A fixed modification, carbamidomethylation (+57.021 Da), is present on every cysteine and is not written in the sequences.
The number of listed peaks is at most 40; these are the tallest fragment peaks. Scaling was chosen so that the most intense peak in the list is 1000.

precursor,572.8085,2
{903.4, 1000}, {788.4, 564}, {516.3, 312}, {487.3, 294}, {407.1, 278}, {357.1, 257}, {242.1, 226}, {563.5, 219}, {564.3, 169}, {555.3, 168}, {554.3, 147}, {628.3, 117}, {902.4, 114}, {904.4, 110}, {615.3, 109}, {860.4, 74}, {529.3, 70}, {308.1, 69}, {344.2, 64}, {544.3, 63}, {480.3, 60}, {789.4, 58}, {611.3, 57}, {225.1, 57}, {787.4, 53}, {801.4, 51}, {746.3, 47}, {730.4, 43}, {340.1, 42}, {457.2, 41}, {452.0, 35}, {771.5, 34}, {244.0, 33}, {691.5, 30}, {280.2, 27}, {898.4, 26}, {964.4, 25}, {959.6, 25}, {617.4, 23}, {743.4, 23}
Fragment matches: 225.1 b2-NH3, 242.1 b2, 340.1 b3-NH3, 344.2 y2, 357.1 b3, 457.2 y3, 516.3 y8^2+, 544.3 y4, 691.5 y5, 771.5 y6-NH3, 788.4 y6, 789.4 y6 isotope, 801.4 b7, 903.4 y7, 904.4 y7 isotope, 964.4 b8
Leading candidate: LQDPFSLYR(+6)
Chance of being right: 99%
Modifications: a heavy SILAC label on R9
Chemical formula: C47[13C]6H79N13O15
Error: +0.4 ppm
Source protein: Succinate dehydrogenase [ubiquinone] iron-sulfur subunit, mitochondrial (SDHB, P21912)
Protein positions: 234-242
Species: Homo sapiens
Neutral mass: 1143.602 Da
Residues whose order the peaks leave open: none

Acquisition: Species of origin: Homo sapiens. The study searches for cellular proteins that bind the interferon-induced antiviral protein MX2 in human 293T cells. Tagged MX2, MX1, the MX2 R11-13A mutant, GFP or GFP fused to the MX2 amino-terminal domain, or empty vector were over-expressed in cells labelled by 3-plex SILAC, affinity purified, pooled and compared by binding protein ratios. Proteins were digested with trypsin. Acquired on LTQ Orbitrap Velos. Fragment tolerance: 0.5 m/z.